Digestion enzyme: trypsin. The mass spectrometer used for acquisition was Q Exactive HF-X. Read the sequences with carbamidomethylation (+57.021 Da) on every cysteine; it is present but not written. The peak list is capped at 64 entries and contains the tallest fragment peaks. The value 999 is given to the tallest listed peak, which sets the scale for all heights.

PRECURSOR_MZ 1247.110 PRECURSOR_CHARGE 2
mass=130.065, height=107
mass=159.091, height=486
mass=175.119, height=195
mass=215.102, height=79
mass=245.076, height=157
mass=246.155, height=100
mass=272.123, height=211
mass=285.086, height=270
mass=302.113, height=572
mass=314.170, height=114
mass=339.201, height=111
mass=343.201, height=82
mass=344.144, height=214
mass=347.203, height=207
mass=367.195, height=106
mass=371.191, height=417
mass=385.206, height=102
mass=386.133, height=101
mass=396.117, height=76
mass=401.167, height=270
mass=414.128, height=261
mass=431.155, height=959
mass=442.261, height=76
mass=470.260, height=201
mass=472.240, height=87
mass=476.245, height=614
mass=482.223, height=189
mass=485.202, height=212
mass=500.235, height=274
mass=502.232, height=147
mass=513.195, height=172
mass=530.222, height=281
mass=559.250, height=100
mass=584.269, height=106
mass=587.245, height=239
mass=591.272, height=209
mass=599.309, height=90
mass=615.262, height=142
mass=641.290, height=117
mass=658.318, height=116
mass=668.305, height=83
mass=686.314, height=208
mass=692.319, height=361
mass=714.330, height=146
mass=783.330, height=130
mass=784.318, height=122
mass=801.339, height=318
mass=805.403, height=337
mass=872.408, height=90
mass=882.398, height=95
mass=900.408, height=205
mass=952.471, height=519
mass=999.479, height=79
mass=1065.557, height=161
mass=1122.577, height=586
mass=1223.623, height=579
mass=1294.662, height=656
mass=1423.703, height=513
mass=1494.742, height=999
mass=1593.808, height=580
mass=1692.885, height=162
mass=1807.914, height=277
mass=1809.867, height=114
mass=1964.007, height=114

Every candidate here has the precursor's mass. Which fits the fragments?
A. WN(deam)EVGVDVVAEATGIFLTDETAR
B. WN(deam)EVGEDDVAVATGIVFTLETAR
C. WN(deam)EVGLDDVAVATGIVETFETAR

Answer: A
Matched b and y ions stand at 26 for A, 9 for B and 14 for C.

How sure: fairly high, 90%
What each peak is:
| m/z | ion |
|---|---|
| 159.091 | imm. W |
| 175.119 | y1 |
| 215.102 | int VD |
| 245.076 | int N(deam)E |
| 246.155 | y2 |
| 272.123 | int GVD |
| 285.086 | b2-NH3 |
| 302.113 | b2 |
| 314.170 | int VDV |
| 344.144 | int N(deam)EV |
| 347.203 | y3 |
| 371.191 | int VGVD |
| 385.206 | int EVGV |
| 401.167 | int N(deam)EVG |
| 414.128 | b3-NH3 |
| 431.155 | b3 |
| 476.245 | y4 |
| 502.232 | a4 |
| 513.195 | b4-NH3 |
| 530.222 | b4 |
| 559.250 | a5 |
| 587.245 | b5 |
| 591.272 | y5 |
| 658.318 | a6 |
| 668.305 | b6-H2O |
| 686.314 | b6 |
| 692.319 | y6 |
| 783.330 | b7-H2O |
| 784.318 | b7-NH3 |
| 801.339 | b7 |
| 805.403 | y7 |
| 872.408 | a8 |
| 882.398 | b8-H2O |
| 900.408 | b8 |
| 952.471 | y8 |
| 999.479 | b9 |
| 1065.557 | y9 |
| 1122.577 | y10 |
| 1223.623 | y11 |
| 1294.662 | y12 |
| 1423.703 | y13 |
| 1494.742 | y14 |
| 1593.808 | y15 |
| 1692.885 | y16 |
| 1807.914 | y17 |
| 1964.007 | y19 |